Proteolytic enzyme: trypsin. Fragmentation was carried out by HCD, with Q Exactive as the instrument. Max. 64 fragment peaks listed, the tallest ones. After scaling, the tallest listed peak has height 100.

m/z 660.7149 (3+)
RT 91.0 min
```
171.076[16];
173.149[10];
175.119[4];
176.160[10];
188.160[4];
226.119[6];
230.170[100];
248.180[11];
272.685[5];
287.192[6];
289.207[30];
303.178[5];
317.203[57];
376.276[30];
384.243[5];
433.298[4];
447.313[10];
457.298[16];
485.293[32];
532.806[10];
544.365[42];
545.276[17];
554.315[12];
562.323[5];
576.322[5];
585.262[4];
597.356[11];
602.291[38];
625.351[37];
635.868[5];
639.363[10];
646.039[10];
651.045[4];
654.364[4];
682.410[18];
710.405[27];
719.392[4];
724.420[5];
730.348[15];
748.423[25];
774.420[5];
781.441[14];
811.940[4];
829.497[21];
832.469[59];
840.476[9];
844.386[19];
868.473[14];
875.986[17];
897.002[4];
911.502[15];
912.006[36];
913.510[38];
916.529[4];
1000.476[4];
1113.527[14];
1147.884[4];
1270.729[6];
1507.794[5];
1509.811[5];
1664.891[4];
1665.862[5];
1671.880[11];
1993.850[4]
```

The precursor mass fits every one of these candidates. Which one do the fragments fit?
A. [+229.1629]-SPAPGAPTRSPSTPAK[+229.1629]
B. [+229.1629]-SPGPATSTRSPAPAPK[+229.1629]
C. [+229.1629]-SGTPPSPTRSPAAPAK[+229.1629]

A, i.e. [+229.1629]-SPAPGAPTRSPSTPAK[+229.1629]. The b and y ions that match come to 16 for A, 7 for B and 6 for C.

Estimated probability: 99%
Peaks accounted for: 226.119 [int APG], 230.170 [whole tag], 272.685 [y3^2], 289.207 [a1], 317.203 [b1], 376.276 [y1], 447.313 [y2], 457.298 [a3], 485.293 [b3], 532.806 [b9^2], 544.365 [y3], 576.322 [b10^2], 635.868 [y10^2], 639.363 [b5], 682.410 [a6], 710.405 [b6], 748.423 [y13^2], 829.497 [y6], 832.469 [y15^2], 916.529 [y7], 1270.729 [y10]